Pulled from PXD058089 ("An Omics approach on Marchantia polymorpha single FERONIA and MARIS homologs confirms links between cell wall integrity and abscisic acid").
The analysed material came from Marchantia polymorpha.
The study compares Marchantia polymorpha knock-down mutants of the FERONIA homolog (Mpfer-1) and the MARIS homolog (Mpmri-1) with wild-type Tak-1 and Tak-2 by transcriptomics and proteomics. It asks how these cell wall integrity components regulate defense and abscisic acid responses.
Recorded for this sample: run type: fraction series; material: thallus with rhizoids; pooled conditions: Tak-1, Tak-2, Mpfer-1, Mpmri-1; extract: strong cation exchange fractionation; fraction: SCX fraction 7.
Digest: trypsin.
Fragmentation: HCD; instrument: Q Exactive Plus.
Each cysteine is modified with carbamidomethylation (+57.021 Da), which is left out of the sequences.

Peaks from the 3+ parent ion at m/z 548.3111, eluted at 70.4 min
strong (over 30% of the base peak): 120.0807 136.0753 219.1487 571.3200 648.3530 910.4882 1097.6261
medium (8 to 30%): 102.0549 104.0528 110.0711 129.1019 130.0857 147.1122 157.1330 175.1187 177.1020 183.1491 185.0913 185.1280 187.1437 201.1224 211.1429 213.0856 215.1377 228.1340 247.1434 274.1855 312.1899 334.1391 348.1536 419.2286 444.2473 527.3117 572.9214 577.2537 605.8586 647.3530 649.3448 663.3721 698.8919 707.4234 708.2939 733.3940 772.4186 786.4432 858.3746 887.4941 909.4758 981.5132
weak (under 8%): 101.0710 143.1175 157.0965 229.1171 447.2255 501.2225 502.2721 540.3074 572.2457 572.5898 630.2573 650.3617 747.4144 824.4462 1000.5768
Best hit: VFADIPITSKPAEVR (very strong, 99%)
Chemical formula: C75H123N19O22; Calculated mass: 1641.9090 Da; Share of listed intensity explained: 51%; Cleavages seen: 11 of 14; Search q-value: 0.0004; From protein: Large ribosomal subunit protein uL16m (RPL16, P26862); Protein positions: 68-82; Organism: Marchantia polymorpha; Neutral mass: 1641.911 Da; Residues whose order the peaks leave open: S9-K10, P11-E13
Peak identities:
immonium E 102.0549
immonium F 120.0807
y1 175.1187
internal IP-CO 183.1491
internal IT-CO 187.1437
internal DI-CO 201.1224
internal IP 211.1429
internal IT 215.1377
a2 219.1487
internal DI 229.1171
b2 247.1434
y2 274.1855
internal PIT 312.1899
internal FAD 334.1391
y8²⁺ 444.2473
internal FADI 447.2255
y10-H2O²⁺ 540.3074
y5 571.3200
y11²⁺ 605.8586
y12²⁺ 663.3721
y13²⁺ 698.8919
y14²⁺ 772.4186
y7 786.4432
y8 887.4941
y9 1000.5768
y10 1097.6261